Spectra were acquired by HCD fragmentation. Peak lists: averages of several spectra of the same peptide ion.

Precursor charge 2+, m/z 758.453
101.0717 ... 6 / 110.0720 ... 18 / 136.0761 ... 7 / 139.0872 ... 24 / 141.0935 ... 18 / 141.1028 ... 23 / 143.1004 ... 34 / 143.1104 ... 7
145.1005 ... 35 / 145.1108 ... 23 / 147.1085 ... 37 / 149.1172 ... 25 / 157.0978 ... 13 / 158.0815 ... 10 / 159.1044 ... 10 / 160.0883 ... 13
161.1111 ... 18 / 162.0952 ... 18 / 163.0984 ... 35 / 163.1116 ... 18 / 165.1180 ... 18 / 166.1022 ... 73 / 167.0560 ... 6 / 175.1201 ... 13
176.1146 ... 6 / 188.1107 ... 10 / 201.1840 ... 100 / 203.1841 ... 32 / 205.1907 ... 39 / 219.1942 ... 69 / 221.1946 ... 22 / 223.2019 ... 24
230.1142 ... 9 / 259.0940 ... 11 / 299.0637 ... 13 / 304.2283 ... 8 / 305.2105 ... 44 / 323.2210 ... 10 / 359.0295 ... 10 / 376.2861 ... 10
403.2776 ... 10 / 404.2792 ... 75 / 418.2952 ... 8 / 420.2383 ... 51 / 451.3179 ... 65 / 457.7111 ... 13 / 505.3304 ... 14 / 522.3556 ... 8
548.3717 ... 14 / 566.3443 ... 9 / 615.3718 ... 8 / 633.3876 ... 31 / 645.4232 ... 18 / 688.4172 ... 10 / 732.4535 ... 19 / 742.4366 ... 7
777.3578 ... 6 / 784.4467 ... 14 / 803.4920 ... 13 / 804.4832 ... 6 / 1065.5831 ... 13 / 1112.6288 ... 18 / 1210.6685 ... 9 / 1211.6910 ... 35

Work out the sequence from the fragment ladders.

Neutral precursor mass: 1514.891 Da, from m/z 758.453 at charge 2+.

y series, read from the C-terminus, starting from water plus a proton (19.018):
y1 451.3179: +432.3001 = K(+304.21)
y2 566.3443: +115.0264 = D
y4 784.4467: +218.1024 = possibly A + F (order not shown)
y? 1112.6288: +328.1821 = a gap of unknown composition
Taking the last y ion from MH+ leaves 403.27 = V with the terminal +304.21

b ions: N-terminus first, starting mass one proton (1.007):
b1 404.2792: +403.2719 = V with the terminal +304.21
b2 505.3304: +101.0512 = T
b3 633.3876: +128.0572 = Q
b4 732.4535: +99.0659 = V
b5 803.4920: +71.0385 = A
b7 1065.5831: +262.0911 = possibly D + F, or M + M (order not shown)
Step from the last b ion to MH+ less water: 432.31 = K(+304.21)

The complement of y 566.3443 lies 147.07 from b 803.4920: F

[iTRAQ8plex]-VTQVAFDK[iTRAQ8plex] matches; calculated mass 1514.892 Da.

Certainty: 99%
Ion assignments: 451.3179 = y1, 566.3443 = y2, 784.4467 = y4, 1112.6288 = y7, 404.2792 = b1, 505.3304 = b2, 633.3876 = b3, 732.4535 = b4, 803.4920 = b5, 1065.5831 = b7, 615.3718 = b3-H2O, 376.2861 = a1, 101.0717 = Imm-Q, 305.2105 = cleaved tag, 804.4832 = b5 M+1